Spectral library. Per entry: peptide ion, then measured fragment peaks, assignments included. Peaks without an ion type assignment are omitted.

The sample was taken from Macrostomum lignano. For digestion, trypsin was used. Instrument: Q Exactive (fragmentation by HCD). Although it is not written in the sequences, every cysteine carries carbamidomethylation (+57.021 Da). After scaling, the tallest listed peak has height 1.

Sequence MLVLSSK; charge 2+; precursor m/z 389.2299
104.0534;0.391 "immonium M"
129.1025;0.391 "y1-H2O"
130.0865;0.123 "y1-NH3"
147.1129;0.211 "y1"
173.1282;0.068 "internal LS-CO"
185.1650;0.250 "internal LV-CO"
201.1236;0.073 "internal LS"
213.1599;0.179 "internal LV"
216.1342;0.068 "y2-H2O"
217.1372;1.000 "a2"
234.1450;0.297 "y2"
245.1319;0.146 "b2"
303.1648;0.055 "y3-H2O"
321.1768;0.402 "y3"
434.2608;0.250 "y4"
533.3294;0.302 "y5"
646.4136;0.118 "y6"
Confidence: 99%